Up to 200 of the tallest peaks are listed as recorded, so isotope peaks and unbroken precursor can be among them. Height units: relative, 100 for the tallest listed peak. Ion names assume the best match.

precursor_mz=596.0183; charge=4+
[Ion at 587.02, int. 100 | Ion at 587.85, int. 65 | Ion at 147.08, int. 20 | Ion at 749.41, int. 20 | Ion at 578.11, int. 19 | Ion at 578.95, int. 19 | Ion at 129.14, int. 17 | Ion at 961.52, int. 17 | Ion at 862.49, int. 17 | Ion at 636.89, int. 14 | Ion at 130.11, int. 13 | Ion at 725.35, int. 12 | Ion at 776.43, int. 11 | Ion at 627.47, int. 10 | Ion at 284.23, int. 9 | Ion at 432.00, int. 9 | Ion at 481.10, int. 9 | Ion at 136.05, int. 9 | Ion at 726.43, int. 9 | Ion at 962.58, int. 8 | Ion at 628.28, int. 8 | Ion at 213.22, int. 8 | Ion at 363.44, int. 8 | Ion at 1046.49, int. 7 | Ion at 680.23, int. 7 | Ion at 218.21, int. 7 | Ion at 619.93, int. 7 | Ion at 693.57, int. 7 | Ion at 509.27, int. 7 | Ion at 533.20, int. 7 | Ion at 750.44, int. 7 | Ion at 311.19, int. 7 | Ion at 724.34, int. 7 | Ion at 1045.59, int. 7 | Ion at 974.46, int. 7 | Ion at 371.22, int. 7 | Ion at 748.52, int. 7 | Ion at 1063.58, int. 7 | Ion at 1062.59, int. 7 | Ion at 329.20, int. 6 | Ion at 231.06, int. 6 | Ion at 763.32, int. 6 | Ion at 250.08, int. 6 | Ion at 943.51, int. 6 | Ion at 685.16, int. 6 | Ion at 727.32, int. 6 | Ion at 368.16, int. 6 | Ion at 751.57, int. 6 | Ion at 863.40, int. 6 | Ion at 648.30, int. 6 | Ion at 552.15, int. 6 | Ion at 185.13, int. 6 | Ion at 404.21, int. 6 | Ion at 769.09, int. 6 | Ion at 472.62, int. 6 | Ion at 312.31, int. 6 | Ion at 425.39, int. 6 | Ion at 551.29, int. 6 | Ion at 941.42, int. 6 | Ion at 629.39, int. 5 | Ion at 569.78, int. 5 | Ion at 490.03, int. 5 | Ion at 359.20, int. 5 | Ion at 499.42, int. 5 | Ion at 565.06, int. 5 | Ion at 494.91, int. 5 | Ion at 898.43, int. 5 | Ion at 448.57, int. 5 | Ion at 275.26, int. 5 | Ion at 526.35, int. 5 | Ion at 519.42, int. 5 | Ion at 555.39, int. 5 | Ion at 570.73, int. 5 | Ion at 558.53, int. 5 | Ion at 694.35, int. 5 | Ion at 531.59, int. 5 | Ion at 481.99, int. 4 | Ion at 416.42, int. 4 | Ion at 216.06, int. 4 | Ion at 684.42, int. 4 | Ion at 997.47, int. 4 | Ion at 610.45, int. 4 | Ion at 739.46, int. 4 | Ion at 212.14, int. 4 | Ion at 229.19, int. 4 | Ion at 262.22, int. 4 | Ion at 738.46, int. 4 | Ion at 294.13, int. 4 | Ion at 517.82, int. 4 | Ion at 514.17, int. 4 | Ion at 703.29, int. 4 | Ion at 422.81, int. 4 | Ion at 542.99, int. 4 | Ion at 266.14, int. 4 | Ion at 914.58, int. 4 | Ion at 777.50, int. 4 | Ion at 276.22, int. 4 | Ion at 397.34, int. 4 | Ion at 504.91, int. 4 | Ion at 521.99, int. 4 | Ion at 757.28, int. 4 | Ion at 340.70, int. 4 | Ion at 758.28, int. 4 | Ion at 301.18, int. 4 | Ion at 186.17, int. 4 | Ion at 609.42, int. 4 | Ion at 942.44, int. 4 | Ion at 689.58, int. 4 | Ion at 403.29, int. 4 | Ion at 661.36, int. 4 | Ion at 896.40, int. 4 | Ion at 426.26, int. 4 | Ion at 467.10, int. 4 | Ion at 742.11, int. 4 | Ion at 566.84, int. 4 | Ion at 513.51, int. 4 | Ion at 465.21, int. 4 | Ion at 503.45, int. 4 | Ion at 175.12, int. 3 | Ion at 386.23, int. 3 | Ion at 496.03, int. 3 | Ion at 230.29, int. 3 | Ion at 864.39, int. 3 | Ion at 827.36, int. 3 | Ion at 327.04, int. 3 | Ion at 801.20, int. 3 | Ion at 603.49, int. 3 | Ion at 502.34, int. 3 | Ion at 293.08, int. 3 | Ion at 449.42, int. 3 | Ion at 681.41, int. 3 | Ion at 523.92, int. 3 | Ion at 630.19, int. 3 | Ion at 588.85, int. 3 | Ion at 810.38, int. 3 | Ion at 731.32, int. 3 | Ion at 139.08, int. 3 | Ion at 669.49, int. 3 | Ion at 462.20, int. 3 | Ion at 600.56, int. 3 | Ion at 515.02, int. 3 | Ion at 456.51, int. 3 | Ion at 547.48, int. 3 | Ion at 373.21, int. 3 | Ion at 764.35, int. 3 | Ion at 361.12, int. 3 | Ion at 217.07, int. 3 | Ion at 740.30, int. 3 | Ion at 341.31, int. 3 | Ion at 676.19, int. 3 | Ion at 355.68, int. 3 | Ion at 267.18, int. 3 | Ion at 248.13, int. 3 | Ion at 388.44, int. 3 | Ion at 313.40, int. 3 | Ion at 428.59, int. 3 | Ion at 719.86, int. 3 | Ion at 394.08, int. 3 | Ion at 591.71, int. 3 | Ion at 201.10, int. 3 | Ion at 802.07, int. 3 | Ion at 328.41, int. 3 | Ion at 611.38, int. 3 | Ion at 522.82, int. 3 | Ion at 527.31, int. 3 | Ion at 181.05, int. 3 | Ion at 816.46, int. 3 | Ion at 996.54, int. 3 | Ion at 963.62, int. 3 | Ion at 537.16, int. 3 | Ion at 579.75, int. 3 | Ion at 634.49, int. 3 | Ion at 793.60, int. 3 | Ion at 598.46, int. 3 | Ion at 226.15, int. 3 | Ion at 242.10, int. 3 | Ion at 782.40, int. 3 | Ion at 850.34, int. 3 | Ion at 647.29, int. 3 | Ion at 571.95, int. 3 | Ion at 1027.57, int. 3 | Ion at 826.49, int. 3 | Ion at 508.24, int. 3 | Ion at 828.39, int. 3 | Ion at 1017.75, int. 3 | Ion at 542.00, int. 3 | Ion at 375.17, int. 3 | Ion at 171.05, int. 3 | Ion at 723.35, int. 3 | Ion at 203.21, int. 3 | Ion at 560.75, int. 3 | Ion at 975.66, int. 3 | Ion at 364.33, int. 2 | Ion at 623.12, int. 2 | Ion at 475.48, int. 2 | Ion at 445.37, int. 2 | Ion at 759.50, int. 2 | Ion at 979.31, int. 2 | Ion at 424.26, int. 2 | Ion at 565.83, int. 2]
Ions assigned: 147.08 is y1+; 284.23 is y2+; 397.34 is y3+; 961.52 is y8+; 776.43 is b13++; 129.14 is y1-H2O+
Candidate peptides:
#1 C(cam)PEALFQPC(cam)FLGMESC(cam)GIHK - 0.70
#2 EEC(cam)LREDLKFYFMSPC(cam)EK - 0.05
Measured neutral mass: 2380.044 Da

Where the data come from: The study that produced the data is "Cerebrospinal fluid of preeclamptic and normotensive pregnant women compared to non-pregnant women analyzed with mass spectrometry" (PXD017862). In terms of species, the sample is from Homo sapiens. Sample conditions: material: cerebrospinal fluid; clinical group: preeclampsia. Proteolytic enzyme: trypsin. MS used: Orbitrap Fusion Lumos. The fragment scans are low resolution (about ±0.5 m/z).